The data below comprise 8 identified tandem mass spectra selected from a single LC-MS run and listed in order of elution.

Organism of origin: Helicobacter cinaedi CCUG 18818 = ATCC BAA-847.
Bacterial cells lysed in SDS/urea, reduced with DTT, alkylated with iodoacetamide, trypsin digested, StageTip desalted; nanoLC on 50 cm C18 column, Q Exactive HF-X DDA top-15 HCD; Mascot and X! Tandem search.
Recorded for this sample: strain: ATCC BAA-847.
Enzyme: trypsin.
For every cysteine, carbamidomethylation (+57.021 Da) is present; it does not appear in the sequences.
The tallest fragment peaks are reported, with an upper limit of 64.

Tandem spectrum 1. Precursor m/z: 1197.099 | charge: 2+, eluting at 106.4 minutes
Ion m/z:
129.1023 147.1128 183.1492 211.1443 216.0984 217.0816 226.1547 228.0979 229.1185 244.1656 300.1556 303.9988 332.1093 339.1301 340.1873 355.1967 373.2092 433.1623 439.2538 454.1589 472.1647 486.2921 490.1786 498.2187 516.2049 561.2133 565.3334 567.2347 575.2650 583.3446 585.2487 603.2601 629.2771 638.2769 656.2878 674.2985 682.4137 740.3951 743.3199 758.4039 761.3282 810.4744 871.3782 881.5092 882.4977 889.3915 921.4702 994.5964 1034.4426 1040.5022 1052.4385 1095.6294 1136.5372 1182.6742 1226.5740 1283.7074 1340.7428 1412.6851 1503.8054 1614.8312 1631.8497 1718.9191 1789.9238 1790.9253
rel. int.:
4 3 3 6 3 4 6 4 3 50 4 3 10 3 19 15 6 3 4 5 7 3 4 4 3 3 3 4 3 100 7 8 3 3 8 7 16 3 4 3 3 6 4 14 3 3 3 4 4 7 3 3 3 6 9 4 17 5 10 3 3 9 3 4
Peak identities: y1 +K 147.1128, y2 +P 244.1656, y3 +E 373.2092, y4 +L 486.2921, y5 +P 583.3446, y6 +V 682.4137, y7 +Q 810.4744, y8 +A 881.5092, y9 +L 994.5964, y10 +T 1095.6294, y11 +S 1182.6742, y12 +T 1283.7074, y13 +G 1340.7428, y14 +Y 1503.8054, y15 +Q 1631.8497, y17 +AS 1789.9238, b5 490.1786, b6 +L 603.2601, b7 +A 674.2985, b8 +S 761.3282, b9 +Q 889.3915, y1-H2O 129.1023, y2-H2O 226.1547, y3-H2O 355.1967, y5-H2O 565.3334, y15-NH3 1614.8312, b3-H2O 228.0979, b5-H2O 472.1647, b6-H2O 585.2487, b7-H2O 656.2878, b8-H2O 743.3199, b9-H2O 871.3782, b10-H2O 1034.4426, a6 575.2650, internal PL-CO 183.1492, internal PL 211.1443, internal SQ 216.0984, internal SE 217.0816, internal DL 229.1185, internal DLA 300.1556, internal SED 332.1093, internal PLE 340.1873, internal VPLE 439.2538, y17 isotope 1790.9253
Peptide matches:
1. GTSEDLASQYGTSTLAQVPLEPK at M+1	99%
Modifications: none
Molecular formula: C103H166N26O39
Backbone bonds with an ion: 18 of 22
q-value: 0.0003
Precursor neutral mass: 2392.183 Da (M+1 peak)
Order not shown by the fragments: G1-D5

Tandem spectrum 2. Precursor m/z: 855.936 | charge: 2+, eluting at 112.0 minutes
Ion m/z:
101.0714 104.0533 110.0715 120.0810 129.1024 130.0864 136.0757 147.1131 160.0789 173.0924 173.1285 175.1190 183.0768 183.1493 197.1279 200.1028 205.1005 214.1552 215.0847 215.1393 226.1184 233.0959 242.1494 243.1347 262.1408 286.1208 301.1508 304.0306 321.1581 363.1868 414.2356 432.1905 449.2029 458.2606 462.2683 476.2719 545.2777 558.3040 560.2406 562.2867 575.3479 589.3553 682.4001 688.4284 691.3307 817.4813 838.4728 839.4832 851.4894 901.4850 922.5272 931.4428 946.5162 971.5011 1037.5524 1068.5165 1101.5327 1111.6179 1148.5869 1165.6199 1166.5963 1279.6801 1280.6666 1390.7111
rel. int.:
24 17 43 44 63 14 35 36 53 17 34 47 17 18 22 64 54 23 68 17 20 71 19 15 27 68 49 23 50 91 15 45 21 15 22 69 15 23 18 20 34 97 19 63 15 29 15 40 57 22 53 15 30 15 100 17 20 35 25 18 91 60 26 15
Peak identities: y1 +K 147.1131, y2 +D 262.1408, y3 +T 363.1868, y4 +L 476.2719, y5 +L 589.3553, y6 +V 688.4284, y7 +Y 851.4894, y8 +A 922.5272, y9 +N[Deamidated] 1037.5524, y10 +E 1166.5963, y11 +L 1279.6801, b2 +MT 233.0959, b4 +AQ 432.1905, b5 +L 545.2777, y1-H2O 129.1024, y1-NH3 130.0864, y4-H2O 458.2606, y10-H2O 1148.5869, y12-NH3 1390.7111, b2-H2O 215.0847, b3-H2O 286.1208, a2 205.1005, internal TA 173.0924, internal LT-H2O 197.1279, internal AQ 200.1028, internal QL-CO 214.1552, internal LT 215.1393, internal QL 242.1494, internal LE 243.1347, internal TAQ 301.1508, internal TAQL 414.2356, internal N[Deamidated]AYV 449.2029, imm Q 101.0714, imm M 104.0533, imm Y 136.0757
Peptide matches:
1. MTAQLEN[Deamidated]AYVLLTDK	99%
Modifications: deamidation on N7
Molecular formula: C75H123N17O26S
Backbone bonds with an ion: 12 of 14
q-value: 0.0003
Precursor neutral mass: 1709.857 Da
Order not shown by the fragments: M1-T2, A3-Q4

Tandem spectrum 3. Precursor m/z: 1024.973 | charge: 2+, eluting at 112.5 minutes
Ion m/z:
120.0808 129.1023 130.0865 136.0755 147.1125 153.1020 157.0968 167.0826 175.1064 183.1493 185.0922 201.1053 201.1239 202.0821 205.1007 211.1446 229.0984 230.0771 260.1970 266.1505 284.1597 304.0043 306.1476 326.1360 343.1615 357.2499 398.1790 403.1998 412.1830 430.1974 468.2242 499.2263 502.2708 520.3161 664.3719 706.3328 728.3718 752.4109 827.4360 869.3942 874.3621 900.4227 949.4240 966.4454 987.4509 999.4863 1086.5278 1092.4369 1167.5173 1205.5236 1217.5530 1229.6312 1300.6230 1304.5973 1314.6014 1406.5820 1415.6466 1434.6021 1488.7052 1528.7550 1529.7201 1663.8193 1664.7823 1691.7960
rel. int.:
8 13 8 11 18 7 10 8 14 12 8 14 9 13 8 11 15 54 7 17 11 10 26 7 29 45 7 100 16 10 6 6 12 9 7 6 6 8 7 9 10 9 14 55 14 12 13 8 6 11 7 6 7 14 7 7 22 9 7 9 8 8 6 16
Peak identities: y3 +HQN 398.1790, y4 +T 499.2263, y7 +PCI 869.3942, y8 +P 966.4454, y10 +SN 1167.5173, y11 +F 1314.6014, y8-NH3 949.4240, a2 205.1007, imm F 120.0808
Peptide matches:
1. TMPSVFAFSNPPCITHQN at M+1	90%
Modifications: only the fixed ones
Molecular formula: C90H134N24O27S2
Backbone bonds with an ion: 6 of 17
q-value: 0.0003
Precursor neutral mass: 2047.931 Da (M+1 peak)
Order not shown by the fragments: T1-A7, S9-N10, P12-I14, H16-N18

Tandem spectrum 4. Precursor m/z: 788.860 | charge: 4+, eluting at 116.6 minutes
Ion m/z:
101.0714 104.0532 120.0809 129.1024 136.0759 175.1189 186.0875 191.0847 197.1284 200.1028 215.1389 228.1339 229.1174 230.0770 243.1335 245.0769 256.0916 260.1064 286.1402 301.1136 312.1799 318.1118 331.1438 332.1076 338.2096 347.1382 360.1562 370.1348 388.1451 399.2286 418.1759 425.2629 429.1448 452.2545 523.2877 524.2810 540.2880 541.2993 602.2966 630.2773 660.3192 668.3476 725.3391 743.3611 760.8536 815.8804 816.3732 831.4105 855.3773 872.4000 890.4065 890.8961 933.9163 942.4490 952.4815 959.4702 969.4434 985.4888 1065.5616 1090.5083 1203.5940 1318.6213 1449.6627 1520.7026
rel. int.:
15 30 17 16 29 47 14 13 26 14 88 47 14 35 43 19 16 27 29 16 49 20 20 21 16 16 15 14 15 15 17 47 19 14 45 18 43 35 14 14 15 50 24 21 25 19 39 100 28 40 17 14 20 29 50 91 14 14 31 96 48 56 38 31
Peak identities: y1 +R 175.1189, y2 +H 312.1799, y3 +I 425.2629, y4 +D 540.2880, y5 +Q 668.3476, y6 +Y 831.4105, y7 +Q 959.4702, y8 +M 1090.5083, y9 +L 1203.5940, y9 2+ 602.2966, y10 +D 1318.6213, y11 +M 1449.6627, y11 2+ 725.3391, y12 +A 1520.7026, y12 2+ 760.8536, y14 2+ +MQ 890.4065, y15 2+ +S 933.9163, y16 2+ +A 969.4434, b2 +EI 243.1335, b5 +LNA 541.2993, b7 +SD 743.3611, b8 +E 872.4000, b9 +I 985.4888, y7-NH3 942.4490, y13-H2O 2+ 815.8804, y13-NH3 2+ 816.3732, b3-H2O 338.2096, b4-H2O 452.2545, b5-H2O 523.2877, b8-NH3 855.3773, a2 215.1389, internal NA 186.0875, internal QA 200.1028, internal LN 228.1339, internal DL 229.1174, internal ND 230.0770, internal DE 245.0769, internal MQ 260.1064, internal NDA 301.1136, internal AMD 318.1118, internal MQA 331.1438, internal SDE 332.1076, internal SMQ 347.1382, internal MDL 360.1562, internal NASD 388.1451, internal ASMQ 418.1759, imm Q 101.0714, imm M 104.0532, imm Y 136.0759
Peptide matches:
1. EILNASDEINDASMQAMDLMQYQDIHR at M+1	98%
Modifications: none
Molecular formula: C130H207N37O48S3
Backbone bonds with an ion: 20 of 26
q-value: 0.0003
Precursor neutral mass: 3151.411 Da (M+1 peak)
Order not shown by the fragments: E1-I2, L3-A5, S6-D7, N10-D11, M14-Q15

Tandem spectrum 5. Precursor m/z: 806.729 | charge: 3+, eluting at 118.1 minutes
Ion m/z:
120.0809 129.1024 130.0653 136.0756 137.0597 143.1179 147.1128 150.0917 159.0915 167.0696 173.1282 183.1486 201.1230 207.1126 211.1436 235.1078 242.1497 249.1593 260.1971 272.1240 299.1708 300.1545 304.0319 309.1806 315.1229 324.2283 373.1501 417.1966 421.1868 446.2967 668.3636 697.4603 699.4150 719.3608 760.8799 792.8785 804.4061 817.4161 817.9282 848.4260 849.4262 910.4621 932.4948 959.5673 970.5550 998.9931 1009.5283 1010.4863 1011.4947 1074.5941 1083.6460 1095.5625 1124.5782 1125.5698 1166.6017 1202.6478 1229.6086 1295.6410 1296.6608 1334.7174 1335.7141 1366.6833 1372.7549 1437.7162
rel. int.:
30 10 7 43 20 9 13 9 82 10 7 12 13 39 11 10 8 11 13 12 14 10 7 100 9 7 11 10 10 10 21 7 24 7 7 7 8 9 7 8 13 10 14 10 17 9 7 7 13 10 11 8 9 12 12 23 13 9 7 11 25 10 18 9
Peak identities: y1 +K 147.1128, y2 +L 260.1971, y4 +SV 446.2967, y7 +NED 804.4061, y8 +K 932.4948, y9 +Y 1095.5625, y10 +A 1166.6017, y11 +E 1295.6410, y12 +A 1366.6833, y13 +A 1437.7162, y13 2+ 719.3608, y14 2+ +M[Oxidation] 792.8785, y15 2+ +I 849.4262, y18 2+ +ADI 998.9931, b2 +AY 235.1078, b3 +W 421.1868, y1-H2O 129.1024, y14-CH4SO 2+ 760.8799, a2 207.1126, internal AAE 272.1240, internal ADI 300.1545, internal WAD 373.1501, imm Y 136.0756, imm W 159.0915
Peptide matches:
1. AYWADIIM[Oxidation]AAEAYKNEDSVLK at M+1	99%
Modifications: oxidation on M8
Molecular formula: C109H165N25O35S
Backbone bonds with an ion: 14 of 20
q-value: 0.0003
Precursor neutral mass: 2417.165 Da (M+1 peak)
Order not shown by the fragments: A1-Y2, A4-I6, N15-D17, S18-V19

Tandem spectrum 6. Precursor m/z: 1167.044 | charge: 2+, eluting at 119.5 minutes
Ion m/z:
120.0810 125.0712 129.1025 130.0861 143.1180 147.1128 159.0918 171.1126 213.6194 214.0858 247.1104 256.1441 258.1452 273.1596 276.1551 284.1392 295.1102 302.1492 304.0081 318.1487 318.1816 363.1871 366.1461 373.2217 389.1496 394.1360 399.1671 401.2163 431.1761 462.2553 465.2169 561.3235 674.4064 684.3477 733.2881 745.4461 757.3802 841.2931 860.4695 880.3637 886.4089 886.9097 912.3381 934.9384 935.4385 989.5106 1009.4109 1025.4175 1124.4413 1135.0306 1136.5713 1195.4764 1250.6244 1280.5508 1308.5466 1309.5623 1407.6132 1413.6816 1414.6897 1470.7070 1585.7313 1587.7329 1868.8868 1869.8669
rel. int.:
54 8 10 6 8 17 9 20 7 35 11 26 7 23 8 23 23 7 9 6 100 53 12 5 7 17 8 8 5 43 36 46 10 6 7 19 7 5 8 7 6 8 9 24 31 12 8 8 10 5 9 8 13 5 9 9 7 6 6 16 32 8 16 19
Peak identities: y1 +K 147.1128, y2 +E 276.1551, y3 +S 363.1871, y4 +V 462.2553, y5 +V 561.3235, y6 +I 674.4064, y7 +A 745.4461, y8 +D 860.4695, y9 +E 989.5106, y10 +F 1136.5713, y11 +N 1250.6244, y12 +Y 1413.6816, y13 +G 1470.7070, y14 +N[Deamidated] 1585.7313, y15 2+ +W 886.4089, y16 +P 1868.8868, y16 2+ 934.9384, b2 +VA 171.1126, b3 +F 318.1816, b4 +M[Oxidation] 465.2169, y1-H2O 129.1025, y1-NH3 130.0861, y2-H2O 258.1452, b4-CH4SO 401.2163, b6-CH4SO 684.3477, a2 143.1180, internal PW-CO 256.1441, internal PW 284.1392, internal FM[Oxidation] 295.1102, internal AFM[Oxidation] 366.1461, internal PWN[Deamidated] 399.1671, internal M[Oxidation]PW 431.1761, internal PWN[Deamidated]GYN 733.2881, imm F 120.0810, imm W 159.0918, y15 2+ isotope 886.9097, y16 2+ isotope 935.4385, y12 isotope 1414.6897
Peptide matches:
1. VAFM[Oxidation]PWN[Deamidated]GYNFEDAIVVSEK	99%
Modifications: oxidation on M4 and deamidation on N7
Molecular formula: C108H153N23O33S
Backbone bonds with an ion: 18 of 19
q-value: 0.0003
Precursor neutral mass: 2332.073 Da
Order not shown by the fragments: V1-A2

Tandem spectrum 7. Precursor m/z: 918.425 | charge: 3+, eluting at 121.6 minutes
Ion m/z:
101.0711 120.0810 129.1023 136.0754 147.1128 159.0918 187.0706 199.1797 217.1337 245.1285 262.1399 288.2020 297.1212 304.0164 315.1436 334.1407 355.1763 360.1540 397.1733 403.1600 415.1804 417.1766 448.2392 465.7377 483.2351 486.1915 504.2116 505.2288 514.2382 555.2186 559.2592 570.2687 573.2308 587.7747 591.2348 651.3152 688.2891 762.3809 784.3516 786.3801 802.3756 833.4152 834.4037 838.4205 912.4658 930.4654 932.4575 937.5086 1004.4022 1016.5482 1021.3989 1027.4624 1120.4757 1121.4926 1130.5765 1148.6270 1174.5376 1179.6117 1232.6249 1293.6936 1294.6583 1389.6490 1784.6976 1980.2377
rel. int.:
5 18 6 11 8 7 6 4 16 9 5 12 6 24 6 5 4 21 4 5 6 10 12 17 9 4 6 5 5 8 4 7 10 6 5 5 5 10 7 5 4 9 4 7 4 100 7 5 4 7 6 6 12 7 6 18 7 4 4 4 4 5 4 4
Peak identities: y1 +K 147.1128, y2 +D 262.1399, y4 +SV 448.2392, y6 +WQ 762.3809, y7 +A 833.4152, y8 +P 930.4654, y8 2+ 465.7377, y10 +SI 1130.5765, y13 +DGS 1389.6490, b2 +N[Deamidated]A 187.0706, b4 +ID 415.1804, b10 1021.3989, b11 +V 1120.4757, y1-H2O 129.1023, y8-H2O 912.4658, b4-H2O 397.1733, internal PF-CO 217.1337, internal PF 245.1285, internal WQ 315.1436, internal FEG 334.1407, internal PAW 355.1763, internal PFD 360.1540, internal PFDG 417.1766, internal PAWQ 483.2351, internal PFDGS 504.2116, internal PAWQS 570.2687, imm Q 101.0711, imm F 120.0810, imm W 159.0918
Peptide matches:
1. N[Deamidated]AIDEGSFEGVPFDGSSIPAWQSVDK	98%
Modifications: deamidation on N1
Molecular formula: C122H177N29O44
Backbone bonds with an ion: 12 of 25
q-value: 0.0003
Precursor neutral mass: 2752.253 Da
Order not shown by the fragments: N1-A2, I3-D4, E5-G10, P12-F13, D14-S16, S17-I18, W21-Q22, S23-V24

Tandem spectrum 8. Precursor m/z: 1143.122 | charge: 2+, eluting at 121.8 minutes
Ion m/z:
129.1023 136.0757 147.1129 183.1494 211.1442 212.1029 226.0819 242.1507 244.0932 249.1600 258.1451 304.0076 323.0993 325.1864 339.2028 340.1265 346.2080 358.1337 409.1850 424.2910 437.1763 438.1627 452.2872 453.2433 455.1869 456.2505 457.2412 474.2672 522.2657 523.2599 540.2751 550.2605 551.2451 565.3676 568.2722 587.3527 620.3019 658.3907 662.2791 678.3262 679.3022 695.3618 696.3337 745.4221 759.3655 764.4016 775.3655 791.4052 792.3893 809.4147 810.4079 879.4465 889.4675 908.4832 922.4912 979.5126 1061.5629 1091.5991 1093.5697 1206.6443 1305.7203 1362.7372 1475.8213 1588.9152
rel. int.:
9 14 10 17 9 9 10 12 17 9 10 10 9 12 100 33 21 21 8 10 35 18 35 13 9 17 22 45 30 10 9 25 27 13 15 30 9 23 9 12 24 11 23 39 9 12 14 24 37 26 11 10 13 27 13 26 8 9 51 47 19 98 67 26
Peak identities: y1 +K 147.1129, y3 +AQ 346.2080, y4 +Q 474.2672, y5 +I 587.3527, y6 +A 658.3907, y7 +S 745.4221, y8 +Y 908.4832, y10 +NA 1093.5697, y11 +I 1206.6443, y13 +GV 1362.7372, y14 +I 1475.8213, y15 +I 1588.9152, b2 +EN 244.0932, b3 +N 358.1337, b4 +P 455.1869, b5 +L 568.2722, b6 +Q 696.3337, b7 +I 809.4147, b8 +I 922.4912, b9 +G 979.5126, b12 +VIN 1305.7203, y1-H2O 129.1023, y2-NH3 258.1451, y4-NH3 457.2412, b2-H2O 226.0819, b3-H2O 340.1265, b4-H2O 437.1763, b4-NH3 438.1627, b5-H2O 550.2605, b5-NH3 551.2451, b6-H2O 678.3262, b6-NH3 679.3022, b7-H2O 791.4052, b7-NH3 792.3893, b10-NH3 1061.5629, a5 540.2751, internal PL-CO 183.1494, internal PL 211.1442, internal NP 212.1029, internal LQ 242.1507, internal NPL 325.1864, internal PLQ 339.2028, internal PLQI 452.2872, internal NPLQ 453.2433, internal PLQII 565.3676, imm Y 136.0757
Peptide matches:
1. ENNPLQIIGVINAYSAIQAQK at M+1	99%
Modifications: none
Molecular formula: C101H166N28O32
Backbone bonds with an ion: 18 of 20
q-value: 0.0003
Precursor neutral mass: 2284.229 Da (M+1 peak)
Order not shown by the fragments: E1-N2, A19-Q20